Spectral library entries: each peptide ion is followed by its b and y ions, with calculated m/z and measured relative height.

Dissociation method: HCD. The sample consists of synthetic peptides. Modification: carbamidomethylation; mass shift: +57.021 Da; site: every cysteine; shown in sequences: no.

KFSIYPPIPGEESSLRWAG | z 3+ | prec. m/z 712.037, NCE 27
"147.076","2" (y2)
"320.179","1" (b5^2+)
"333.156","2" (y3)
"368.705","24" (b6^2+)
"417.231","9" (b7^2+)
"473.773","1" (b8^2+)
"476.287","2" (b4)
"489.257","5" (y4)
"594.786","100" (y11^2+)
"602.341","4" (y5)
"639.350","25" (b5)
"689.373","6" (y6)
"736.403","8" (b6)
"748.381","15" (y14^2+)
"776.405","12" (y7)
"901.478","4" (b16^2+)
"905.448","6" (y8)
"946.540","46" (b8)
"994.517","3" (b17^2+)
"1034.490","3" (y9)
"1091.512","7" (y10)
"1188.564","16" (y11)

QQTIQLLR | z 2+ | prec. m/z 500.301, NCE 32
"175.119","39" (y1)
"257.124","5" (b2)
"265.176","1" (y4^2+)
"288.203","19" (y2)
"321.719","2" (y5^2+)
"358.172","1" (b3)
"401.287","37" (y3)
"529.346","100" (y4)
"642.430","32" (y5)
"743.477","85" (y6)
"871.536","7" (y7)

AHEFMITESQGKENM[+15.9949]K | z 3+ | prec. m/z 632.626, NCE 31
"147.113","9" (y1)
"209.103","100" (b2)
"294.148","6" (y2)
"338.146","41" (b3)
"361.679","5" (y6^2+)
"415.697","4" (b7^2+)
"469.224","15" (y8^2+)
"485.214","17" (b4)
"533.745","2" (y9^2+)
"537.234","9" (y4)
"584.269","14" (y10^2+)
"616.255","36" (b5)
"640.811","10" (y11^2+)
"665.329","6" (y5)
"706.331","13" (y12^2+)
"722.350","36" (y6)
"729.339","29" (b6)
"779.866","24" (y13^2+)
"801.865","2" (b14^2+)
"830.387","8" (b7)
"844.387","34" (y14^2+)
"850.409","7" (y7)
"937.441","24" (y8)
"959.429","7" (b8)
"1046.461","2" (b9)
"1066.483","11" (y9)
"1167.531","20" (y10)
"1280.615","4" (y11)

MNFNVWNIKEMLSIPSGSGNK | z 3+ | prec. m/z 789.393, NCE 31
"147.113","4" (y1)
"246.091","25" (b2)
"261.156","4" (y2)
"318.177","4" (y3)
"323.661","11" (y7^2+)
"393.159","5" (b3)
"405.209","3" (y4)
"462.231","8" (y5)
"507.202","5" (b4)
"549.263","10" (y6)
"574.289","1" (b9^2+)
"606.270","7" (b5)
"610.303","3" (y12^2+)
"638.811","2" (b10^2+)
"646.315","100" (y7)
"674.350","2" (y13^2+)
"730.893","2" (y14^2+)
"759.400","8" (y8)
"787.914","3" (y15^2+)
"792.350","2" (b6)
"846.432","22" (y9)
"880.954","6" (y16^2+)
"930.488","3" (y17^2+)
"959.516","10" (y10)
"987.509","4" (y18^2+)
"1019.477","3" (b8)
"1061.043","3" (y19^2+)
"1090.556","6" (y11)
"1110.532","1" (b20^2+)
"1118.065","2" (y20^2+)
"1219.599","6" (y12)
"1347.694","5" (y13)
"1407.655","2" (b11)

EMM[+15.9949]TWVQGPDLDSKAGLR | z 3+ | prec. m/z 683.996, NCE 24
"175.119","5" (y1)
"261.090","3" (b2)
"316.198","3" (y6^2+)
"373.711","2" (y7^2+)
"408.126","4" (b3)
"416.262","2" (y4)
"430.253","2" (y8^2+)
"509.173","2" (b4)
"536.293","9" (y10^2+)
"564.804","57" (y11^2+)
"628.833","40" (y12^2+)
"631.389","2" (y6)
"678.367","100" (y13^2+)
"695.253","2" (b5)
"746.416","2" (y7)
"821.931","32" (y15^2+)
"895.449","15" (y16^2+)
"974.527","2" (y9)
"1071.579","2" (y10)
"1128.601","5" (y11)
"1256.659","1" (y12)